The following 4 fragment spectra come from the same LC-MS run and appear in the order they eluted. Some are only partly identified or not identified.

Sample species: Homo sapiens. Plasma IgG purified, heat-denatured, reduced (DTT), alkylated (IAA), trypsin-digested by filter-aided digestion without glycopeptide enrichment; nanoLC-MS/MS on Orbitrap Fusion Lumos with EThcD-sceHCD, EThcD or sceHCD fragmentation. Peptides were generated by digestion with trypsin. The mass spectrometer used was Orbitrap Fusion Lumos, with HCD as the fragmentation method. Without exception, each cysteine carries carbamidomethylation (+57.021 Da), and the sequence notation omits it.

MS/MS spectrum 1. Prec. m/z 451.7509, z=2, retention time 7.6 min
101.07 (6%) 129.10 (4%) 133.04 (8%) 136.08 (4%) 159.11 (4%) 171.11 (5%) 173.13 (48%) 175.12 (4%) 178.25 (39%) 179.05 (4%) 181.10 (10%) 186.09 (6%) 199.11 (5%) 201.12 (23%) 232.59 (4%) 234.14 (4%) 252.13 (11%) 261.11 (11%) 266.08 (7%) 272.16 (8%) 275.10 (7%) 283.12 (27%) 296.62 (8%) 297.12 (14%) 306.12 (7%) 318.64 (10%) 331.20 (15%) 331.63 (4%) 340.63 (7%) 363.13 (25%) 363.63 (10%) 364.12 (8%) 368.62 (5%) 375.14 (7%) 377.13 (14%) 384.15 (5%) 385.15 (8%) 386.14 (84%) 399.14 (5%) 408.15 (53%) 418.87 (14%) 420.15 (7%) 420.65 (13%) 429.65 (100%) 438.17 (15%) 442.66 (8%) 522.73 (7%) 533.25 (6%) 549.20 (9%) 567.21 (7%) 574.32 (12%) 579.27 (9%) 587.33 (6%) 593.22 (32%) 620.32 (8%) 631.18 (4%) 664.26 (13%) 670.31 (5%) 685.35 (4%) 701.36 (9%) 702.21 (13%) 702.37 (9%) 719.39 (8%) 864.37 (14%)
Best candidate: SLQSGVPSK (uncertain)
What each peak is: immonium Q at 101.07, y1-H2O at 129.10, a2 at 173.13, b2 at 201.12, y2 at 234.14, y3 at 331.20, y6 at 574.32, y7-NH3 at 685.35, y7 at 702.37

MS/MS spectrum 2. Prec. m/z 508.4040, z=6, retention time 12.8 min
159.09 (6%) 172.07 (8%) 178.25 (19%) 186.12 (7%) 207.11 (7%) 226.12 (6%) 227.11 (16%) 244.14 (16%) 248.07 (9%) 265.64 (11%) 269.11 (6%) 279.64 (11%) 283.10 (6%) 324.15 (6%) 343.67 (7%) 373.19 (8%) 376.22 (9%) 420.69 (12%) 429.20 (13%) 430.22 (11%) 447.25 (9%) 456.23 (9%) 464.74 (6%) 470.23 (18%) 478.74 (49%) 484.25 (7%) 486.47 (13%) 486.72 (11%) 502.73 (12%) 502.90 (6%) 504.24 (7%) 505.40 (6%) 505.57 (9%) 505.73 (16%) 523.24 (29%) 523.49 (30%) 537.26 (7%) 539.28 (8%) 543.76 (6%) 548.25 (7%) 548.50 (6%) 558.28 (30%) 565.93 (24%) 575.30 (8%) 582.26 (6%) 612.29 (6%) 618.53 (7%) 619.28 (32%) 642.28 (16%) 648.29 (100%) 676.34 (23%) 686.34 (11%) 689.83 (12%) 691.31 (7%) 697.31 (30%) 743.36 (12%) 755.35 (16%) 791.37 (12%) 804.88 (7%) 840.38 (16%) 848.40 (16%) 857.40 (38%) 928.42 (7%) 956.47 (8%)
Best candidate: SRWQQGNVFSCSVMHEALHN(deam)HYTQK (secure)
Chemical formula: C131H193N41O40S2
Monoisotopic mass: 3044.3770 Da
Intensity explained: 70%
What each peak is: immonium W at 159.09, int(GN) at 172.07, y5(3+) at 226.12, b2-NH3 at 227.11, b2 at 244.14, int(SC) at 248.07, int(MH) at 269.11, b4(2+) at 279.64, b5(2+) at 343.67, y3 at 376.22, b7-NH3(2+) at 420.69, b7(2+) at 429.20, b3 at 430.22, b8-NH3(2+) at 470.23, b8(2+) at 478.74, prec-H2O(6+) at 505.40, prec-NH3(6+) at 505.57, prec-NH3(6+) M+1 at 505.73, y4 at 539.28, b9-NH3(2+) at 543.76, b4 at 558.28, y14(3+) at 565.93, y15(3+) at 619.28, y16(3+) at 648.29, y5 at 676.34, b5 at 686.34, y11(2+) at 689.83, y17(3+) at 697.31, b6 at 743.36, y12(2+) at 755.35, y6 at 791.37, y13(2+) at 804.88, b7-NH3 at 840.38, y14(2+) at 848.40, b7 at 857.40, y7 at 928.42, b8 at 956.47

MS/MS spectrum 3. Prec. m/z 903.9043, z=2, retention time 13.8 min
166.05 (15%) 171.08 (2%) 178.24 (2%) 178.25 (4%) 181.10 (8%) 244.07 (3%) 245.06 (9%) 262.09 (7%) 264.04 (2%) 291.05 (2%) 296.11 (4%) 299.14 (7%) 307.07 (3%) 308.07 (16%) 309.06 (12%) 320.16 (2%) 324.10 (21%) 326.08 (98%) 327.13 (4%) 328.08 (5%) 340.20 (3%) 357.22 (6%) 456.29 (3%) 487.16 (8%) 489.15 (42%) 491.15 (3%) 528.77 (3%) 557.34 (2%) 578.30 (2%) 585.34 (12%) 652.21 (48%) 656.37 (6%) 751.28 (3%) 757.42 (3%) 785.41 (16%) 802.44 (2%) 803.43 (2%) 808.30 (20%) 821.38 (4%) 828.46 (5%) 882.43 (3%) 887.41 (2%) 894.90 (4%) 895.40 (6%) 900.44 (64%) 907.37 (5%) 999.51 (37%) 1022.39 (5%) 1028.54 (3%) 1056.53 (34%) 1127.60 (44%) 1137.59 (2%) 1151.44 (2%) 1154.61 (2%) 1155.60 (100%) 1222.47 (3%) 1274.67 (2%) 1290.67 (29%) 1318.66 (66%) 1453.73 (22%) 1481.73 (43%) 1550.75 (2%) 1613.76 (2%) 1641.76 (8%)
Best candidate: ISRVEAEDVGVYYCM(ox) (secure)
Chemical formula: C77H119N19O27S2
Monoisotopic mass: 1805.7964 Da
Intensity explained: 92%
Cleavage: one end was not made by the enzyme
What each peak is: y1 at 166.05, y2-CH4SO at 262.09, int(YC-CO) at 296.11, int(YY-CO) at 299.14, y2-H2O at 308.07, int(GVY) at 320.16, int(YC) at 324.10, y2 at 326.08, int(YY) at 327.13, b3-NH3 at 340.20, b3 at 357.22, b4 at 456.29, int(YYC) at 487.16, y3 at 489.15, b10(2+) at 528.77, a5 at 557.34, b11(2+) at 578.30, b5 at 585.34, y4 at 652.21, b6 at 656.37, y5 at 751.28, a7 at 757.42, b7 at 785.41, y6 at 808.30, b14(2+) at 821.38, b8-H2O at 882.43, prec-H2O(2+) at 894.90, prec-H2O(2+) M+1 at 895.40, b8 at 900.44, y7 at 907.37, b9 at 999.51, y8 at 1022.39, a10 at 1028.54, b10 at 1056.53, a11 at 1127.60, b11-H2O at 1137.59, y9 at 1151.44, b11 at 1155.60, y10 at 1222.47, a12 at 1290.67, b12 at 1318.66, a13 at 1453.73, b13 at 1481.73, a14 at 1613.76, b14 at 1641.76

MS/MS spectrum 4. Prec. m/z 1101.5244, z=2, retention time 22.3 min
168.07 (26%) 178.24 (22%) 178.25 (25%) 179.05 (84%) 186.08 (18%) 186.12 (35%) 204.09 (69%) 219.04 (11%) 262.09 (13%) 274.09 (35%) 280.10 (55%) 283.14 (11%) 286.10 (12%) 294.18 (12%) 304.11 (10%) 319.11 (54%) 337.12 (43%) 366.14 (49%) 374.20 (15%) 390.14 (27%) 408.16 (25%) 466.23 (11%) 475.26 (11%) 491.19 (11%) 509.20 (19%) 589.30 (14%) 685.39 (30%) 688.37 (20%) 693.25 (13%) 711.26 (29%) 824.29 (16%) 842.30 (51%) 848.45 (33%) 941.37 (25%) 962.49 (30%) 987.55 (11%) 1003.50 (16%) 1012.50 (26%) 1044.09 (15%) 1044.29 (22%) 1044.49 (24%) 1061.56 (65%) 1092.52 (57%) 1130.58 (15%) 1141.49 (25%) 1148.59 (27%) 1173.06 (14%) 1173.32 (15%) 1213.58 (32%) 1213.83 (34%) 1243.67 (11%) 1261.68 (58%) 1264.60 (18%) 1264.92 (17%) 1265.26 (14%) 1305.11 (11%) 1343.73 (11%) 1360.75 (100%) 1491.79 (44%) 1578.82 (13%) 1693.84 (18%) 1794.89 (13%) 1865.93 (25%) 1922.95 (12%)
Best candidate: STGKPTLYNVSLVMSDTAGTC (secure)
Chemical formula: C92H152N24O34S2
Monoisotopic mass: 2201.0344 Da
Intensity explained: 70%
Cleavage: one end was not made by the enzyme
What each peak is: y1 at 179.05, int(GK) at 186.12, y2-H2O at 262.09, y2 at 280.10, int(SDT-H2O) at 286.10, int(SDT) at 304.11, y3-H2O at 319.11, y3 at 337.12, b4 at 374.20, y4-H2O at 390.14, y4 at 408.16, int(PTLY) at 475.26, y5-H2O at 491.19, y5 at 509.20, int(PTLYN) at 589.30, b7 at 685.39, int(PTLYNV) at 688.37, y7-H2O at 693.25, y7 at 711.26, y8-H2O at 824.29, y8 at 842.30, b8 at 848.45, y9 at 941.37, b9 at 962.49, b20-H2O(2+) at 1003.50, b20(2+) at 1012.50, b10 at 1061.56, prec-H2O(2+) at 1092.52, b11-H2O at 1130.58, y11 at 1141.49, b11 at 1148.59, b12-H2O at 1243.67, b12 at 1261.68, b13-NH3 at 1343.73, b13 at 1360.75, b14 at 1491.79, b15 at 1578.82, b16 at 1693.84, b17 at 1794.89, b18 at 1865.93, b19 at 1922.95